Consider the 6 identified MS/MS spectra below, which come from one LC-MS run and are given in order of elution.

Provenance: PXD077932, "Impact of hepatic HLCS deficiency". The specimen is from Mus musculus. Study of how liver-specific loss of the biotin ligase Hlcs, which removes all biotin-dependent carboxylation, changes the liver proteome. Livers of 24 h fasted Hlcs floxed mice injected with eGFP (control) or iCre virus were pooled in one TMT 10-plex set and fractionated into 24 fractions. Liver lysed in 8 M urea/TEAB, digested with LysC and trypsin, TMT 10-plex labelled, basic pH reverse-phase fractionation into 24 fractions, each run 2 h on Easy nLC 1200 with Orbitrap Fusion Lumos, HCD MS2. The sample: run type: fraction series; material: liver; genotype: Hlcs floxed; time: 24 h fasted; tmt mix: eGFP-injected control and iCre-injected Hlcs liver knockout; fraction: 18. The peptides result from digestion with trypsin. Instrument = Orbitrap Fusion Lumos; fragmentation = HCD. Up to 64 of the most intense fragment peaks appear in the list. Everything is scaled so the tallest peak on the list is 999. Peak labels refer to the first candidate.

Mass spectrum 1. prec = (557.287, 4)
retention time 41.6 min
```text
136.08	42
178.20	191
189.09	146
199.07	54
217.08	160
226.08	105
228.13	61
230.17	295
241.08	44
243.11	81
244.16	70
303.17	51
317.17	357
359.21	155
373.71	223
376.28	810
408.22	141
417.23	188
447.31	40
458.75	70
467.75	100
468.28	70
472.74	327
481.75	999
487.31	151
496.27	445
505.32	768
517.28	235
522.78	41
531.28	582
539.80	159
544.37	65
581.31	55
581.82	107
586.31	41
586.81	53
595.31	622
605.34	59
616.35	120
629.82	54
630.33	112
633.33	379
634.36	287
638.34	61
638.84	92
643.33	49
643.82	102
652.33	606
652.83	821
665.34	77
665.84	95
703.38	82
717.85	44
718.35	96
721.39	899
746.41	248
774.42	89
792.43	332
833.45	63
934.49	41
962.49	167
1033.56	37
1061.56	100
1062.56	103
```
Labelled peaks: 376.28 = y1 +K[TMT6plex], 505.32 = y2 +E, 634.36 = y3 +E, 721.39 = y4 +S, 792.43 = y5 +A, 359.21 = b1 +[TMT6plex]-E, 496.27 = b2 +H, 633.33 = b3 +H, 317.17 = b3(2+), 746.41 = b4 +L, 373.71 = b4(2+), 833.45 = b5 +S, 417.23 = b5(2+), 962.49 = b6 +E, 481.75 = b6(2+), 1061.56 = b7 +V, 531.28 = b7(2+), 595.31 = b8(2+) +Q, 652.33 = b9(2+) +N, 717.85 = b10(2+) +M, 487.31 = y2-H2O, 244.16 = y2-H2O(2+), 616.35 = y3-H2O, 703.38 = y4-H2O, 774.42 = y5-H2O, 408.22 = b5-H2O(2+), 472.74 = b6-H2O(2+), 586.31 = b8-H2O(2+), 643.33 = b9-H2O(2+), 643.82 = b9-NH3(2+), 468.28 = a2, 605.34 = a3, 934.49 = a6, 1033.56 = a7, 189.09 = int SE-CO, 199.07 = int SE-H2O, 217.08 = int SE, 228.13 = int VQ, 243.11 = int QN, 230.17 = tag ion, 586.81 = b8-H2O(2+)+i, 652.83 = b9(2+)+i, 1062.56 = b7+i
Top candidate: [TMT6plex]-EHHLSEVQNMASEEK[TMT6plex] (secure)

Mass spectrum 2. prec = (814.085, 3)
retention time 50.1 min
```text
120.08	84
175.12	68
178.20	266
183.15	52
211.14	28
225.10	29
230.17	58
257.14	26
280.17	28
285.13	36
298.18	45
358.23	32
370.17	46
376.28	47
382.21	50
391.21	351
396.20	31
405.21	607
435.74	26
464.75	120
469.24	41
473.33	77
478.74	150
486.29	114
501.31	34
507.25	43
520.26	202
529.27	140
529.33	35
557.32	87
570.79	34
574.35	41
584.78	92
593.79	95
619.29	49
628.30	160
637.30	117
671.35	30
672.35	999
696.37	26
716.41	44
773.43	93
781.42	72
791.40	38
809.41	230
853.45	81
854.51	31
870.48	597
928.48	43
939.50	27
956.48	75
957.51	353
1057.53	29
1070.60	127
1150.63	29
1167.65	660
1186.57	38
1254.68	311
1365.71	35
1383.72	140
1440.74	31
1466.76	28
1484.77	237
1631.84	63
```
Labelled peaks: 175.12 = y1 +R, 501.31 = y4 +VQV, 716.41 = y6 +SQ, 773.43 = y7 +G, 870.48 = y8 +P, 435.74 = y8(2+), 957.51 = y9 +S, 1070.60 = y10 +L, 1167.65 = y11 +P, 1254.68 = y12 +S, 1383.72 = y13 +E, 1484.77 = y14 +T, 1631.84 = y15 +F, 358.23 = b2 +[TMT6plex]-GA, 486.29 = b3 +Q, 557.32 = b4 +A, 672.35 = b5 +D, 809.41 = b6 +H, 405.21 = b6(2+), 956.48 = b7 +F, 478.74 = b7(2+), 1057.53 = b8 +T, 529.27 = b8(2+), 1186.57 = b9 +E, 593.79 = b9(2+), 637.30 = b10(2+) +S, 853.45 = y8-NH3, 939.50 = y9-H2O, 1150.63 = y11-NH3, 1365.71 = y13-H2O, 1466.76 = y14-H2O, 791.40 = b6-H2O, 396.20 = b6-H2O(2+), 520.26 = b8-H2O(2+), 584.78 = b9-H2O(2+), 628.30 = b10-H2O(2+), 529.33 = a4, 781.42 = a6, 928.48 = a7, 183.15 = int PL-CO, 211.14 = int PL, 257.14 = int HF-CO, 280.17 = int SPL-H2O, 285.13 = int HF, 298.18 = int SPL, 370.17 = int PGSQ, 469.24 = int PGSQV, 120.08 = immonium F, 230.17 = tag ion
Top candidate: [TMT6plex]-GAQADHFTESPLSPGSQVQVR (secure)

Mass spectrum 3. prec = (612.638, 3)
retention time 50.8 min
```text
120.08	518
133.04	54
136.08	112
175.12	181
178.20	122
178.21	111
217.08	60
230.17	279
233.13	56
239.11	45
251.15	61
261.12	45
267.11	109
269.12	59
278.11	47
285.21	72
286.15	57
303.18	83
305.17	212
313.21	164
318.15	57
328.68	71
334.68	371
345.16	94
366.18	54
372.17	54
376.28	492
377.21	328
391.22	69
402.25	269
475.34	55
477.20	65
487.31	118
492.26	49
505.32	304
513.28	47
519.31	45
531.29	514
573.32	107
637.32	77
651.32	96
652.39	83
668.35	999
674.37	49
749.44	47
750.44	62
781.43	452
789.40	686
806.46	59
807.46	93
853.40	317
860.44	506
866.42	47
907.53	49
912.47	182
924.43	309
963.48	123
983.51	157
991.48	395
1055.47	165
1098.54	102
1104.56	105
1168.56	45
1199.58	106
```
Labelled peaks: 175.12 = y1 +R, 303.18 = y2 +Q, 402.25 = y3 +V, 531.29 = y4 +E, 668.35 = y5 +H, 334.68 = y5(2+), 781.43 = y6 +I, 391.22 = y6(2+), 912.47 = y7 +M, 983.51 = y8 +A, 492.26 = y8(2+), 1098.54 = y9 +D, 1199.58 = y10 +T, 377.21 = b1 +[TMT6plex]-M[Oxidation], 637.32 = b3 +PY, 853.40 = b5 +TD, 924.43 = b6 +A, 1055.47 = b7 +M, 1168.56 = b8 +I, 286.15 = y2-NH3, 513.28 = y4-H2O, 651.32 = y5-NH3, 573.32 = b3-CH4SO, 674.37 = b4-CH4SO, 789.40 = b5-CH4SO, 860.44 = b6-CH4SO, 991.48 = b7-CH4SO, 1104.56 = b8-CH4SO, 217.08 = int TD, 233.13 = int PY-CO, 239.11 = int HE-CO, 251.15 = int IH, 261.12 = int PY, 267.11 = int HE, 366.18 = int HEV, 477.20 = int PYTD, 136.08 = immonium Y, 230.17 = tag ion
Top candidate: [TMT6plex]-M[Oxidation]PYTDAMIHEVQR (secure)

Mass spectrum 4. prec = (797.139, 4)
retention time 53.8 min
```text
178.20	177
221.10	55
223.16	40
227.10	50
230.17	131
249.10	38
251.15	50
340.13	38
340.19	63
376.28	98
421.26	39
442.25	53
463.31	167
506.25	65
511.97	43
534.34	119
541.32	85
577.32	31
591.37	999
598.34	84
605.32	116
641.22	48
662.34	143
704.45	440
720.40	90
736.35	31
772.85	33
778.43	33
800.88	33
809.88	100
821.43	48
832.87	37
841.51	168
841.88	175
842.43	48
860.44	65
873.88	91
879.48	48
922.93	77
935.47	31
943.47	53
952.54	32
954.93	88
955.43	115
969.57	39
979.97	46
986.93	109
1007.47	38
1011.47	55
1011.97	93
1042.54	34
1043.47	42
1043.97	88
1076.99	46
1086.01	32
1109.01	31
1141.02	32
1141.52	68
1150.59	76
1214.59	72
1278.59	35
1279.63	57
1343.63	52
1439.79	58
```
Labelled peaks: 376.28 = y1 +K[TMT6plex], 463.31 = y2 +S, 534.34 = y3 +A, 591.37 = y4 +G, 704.45 = y5 +L, 841.51 = y6 +H, 421.26 = y6(2+), 969.57 = y7 +Q, 1439.79 = y11, 720.40 = y11(2+), 821.43 = y13(2+) +SD, 506.25 = b2 +[TMT6plex]-M[Oxidation]E, 605.32 = b3 +V, 662.34 = b4 +G, 860.44 = b6 +PT, 1007.47 = b7 +M[Oxidation], 1278.59 = b10 +VGD, 772.85 = b12(2+) +EH, 873.88 = b14(2+) +SD, 986.93 = b16(2+) +PE, 1043.47 = b17(2+) +L, 223.16 = y2-H2O(2+), 952.54 = y7-NH3, 598.34 = y9-H2O(2+), 442.25 = b2-CH4SO, 541.32 = b3-CH4SO, 842.43 = b6-H2O, 943.47 = b7-CH4SO, 1042.54 = b8-CH4SO, 1214.59 = b10-CH4SO, 1343.63 = b11-CH4SO, 577.32 = a3, 227.10 = int PE, 251.15 = int HL, 340.13 = int HSD, 340.19 = int PEL, 736.35 = int PELMQH, 230.17 = tag ion, 1043.97 = b17(2+)+i
Top candidate: [TMT6plex]-M[Oxidation]EVGPTM[Oxidation]VGDEHSDPELMQHLGASK[TMT6plex] (secure)

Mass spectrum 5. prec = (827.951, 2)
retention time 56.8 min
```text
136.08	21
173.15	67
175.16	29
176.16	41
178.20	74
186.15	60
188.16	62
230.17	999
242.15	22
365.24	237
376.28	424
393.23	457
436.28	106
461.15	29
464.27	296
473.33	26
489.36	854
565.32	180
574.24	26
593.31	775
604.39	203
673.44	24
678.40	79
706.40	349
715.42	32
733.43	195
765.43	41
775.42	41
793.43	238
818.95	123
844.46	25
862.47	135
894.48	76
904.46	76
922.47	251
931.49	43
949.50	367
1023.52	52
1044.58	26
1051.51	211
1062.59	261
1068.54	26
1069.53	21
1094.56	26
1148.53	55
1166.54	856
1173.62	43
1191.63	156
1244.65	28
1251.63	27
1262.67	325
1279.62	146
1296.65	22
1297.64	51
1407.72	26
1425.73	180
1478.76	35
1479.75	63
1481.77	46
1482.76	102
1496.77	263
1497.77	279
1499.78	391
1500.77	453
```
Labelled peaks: 376.28 = y1 +K[TMT6plex], 489.36 = y2 +L, 604.39 = y3 +D, 733.43 = y4 +E, 862.47 = y5 +E, 949.50 = y6 +S, 1062.59 = y7 +L, 1191.63 = y8 +E, 1262.67 = y9 +A, 393.23 = b1 +[TMT6plex]-Y, 464.27 = b2 +A, 593.31 = b3 +E, 706.40 = b4 +L, 793.43 = b5 +S, 922.47 = b6 +E, 1051.51 = b7 +E, 1166.54 = b8 +D, 1279.62 = b9 +L, 715.42 = y4-H2O, 844.46 = y5-H2O, 931.49 = y6-H2O, 1044.58 = y7-H2O, 1173.62 = y8-H2O, 1244.65 = y9-H2O, 775.42 = b5-H2O, 904.46 = b6-H2O, 1148.53 = b8-H2O, 365.24 = a1, 436.28 = a2, 565.32 = a3, 678.40 = a4, 765.43 = a5, 894.48 = a6, 1023.52 = a7, 1251.63 = a9, 818.95 = precursor-H2O(2+), 461.15 = int SEED, 136.08 = immonium Y, 230.17 = tag ion
Top candidate: [TMT6plex]-YAELSEEDLK[TMT6plex] (secure)

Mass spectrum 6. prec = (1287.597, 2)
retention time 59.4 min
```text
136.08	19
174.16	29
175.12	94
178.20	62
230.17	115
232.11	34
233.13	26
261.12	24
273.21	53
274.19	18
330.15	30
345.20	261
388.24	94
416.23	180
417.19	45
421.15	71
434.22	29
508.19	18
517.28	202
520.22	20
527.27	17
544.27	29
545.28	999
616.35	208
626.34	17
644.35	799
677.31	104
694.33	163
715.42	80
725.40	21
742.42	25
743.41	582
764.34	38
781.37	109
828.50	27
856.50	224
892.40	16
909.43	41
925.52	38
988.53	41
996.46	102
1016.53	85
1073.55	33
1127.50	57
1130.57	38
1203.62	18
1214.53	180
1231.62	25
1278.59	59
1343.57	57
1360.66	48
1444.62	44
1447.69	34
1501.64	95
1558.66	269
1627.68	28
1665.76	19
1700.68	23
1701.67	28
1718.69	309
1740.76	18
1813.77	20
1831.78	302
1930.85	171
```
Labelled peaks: 175.12 = y1 +R, 274.19 = y2 +V, 434.22 = y3 +C[Carbamidomethyl], 694.33 = y5 +PY, 781.37 = y6 +S, 909.43 = y7 +Q, 996.46 = y8 +S, 1127.50 = y9 +M, 1214.53 = y10 +S, 1343.57 = y11 +E, 1444.62 = y12 +T, 1501.64 = y13 +G, 1558.66 = y14 +G, 1718.69 = y15 +C[Carbamidomethyl], 1831.78 = y16 +L, 1930.85 = y17 +V, 345.20 = b1 +[TMT6plex]-D, 416.23 = b2 +A, 545.28 = b3 +E, 644.35 = b4 +V, 743.41 = b5 +V, 856.50 = b6 +L, 1016.53 = b7 +C[Carbamidomethyl], 1073.55 = b8 +G, 1130.57 = b9 +G, 1231.62 = b10 +T, 1360.66 = b11 +E, 1447.69 = b12 +S, 1665.76 = b14 +MS, 417.19 = y3-NH3, 677.31 = y5-NH3, 764.34 = y6-NH3, 892.40 = y7-NH3, 1700.68 = y15-H2O, 1701.67 = y15-NH3, 1813.77 = y16-H2O, 527.27 = b3-H2O, 626.34 = b4-H2O, 725.40 = b5-H2O, 388.24 = a2, 517.28 = a3, 616.35 = a4, 715.42 = a5, 828.50 = a6, 988.53 = a7, 1203.62 = a10, 1278.59 = precursor-H2O(2+), 233.13 = int PY-CO, 261.12 = int PY, 421.15 = int PYC[Carbamidomethyl], 508.19 = int SPYC[Carbamidomethyl], 520.22 = int PYC[Carbamidomethyl]V, 136.08 = immonium Y, 230.17 = tag ion
Top candidate: [TMT6plex]-DAEVVLC[Carbamidomethyl]GGTESMSQSPYC[Carbamidomethyl]VR (secure)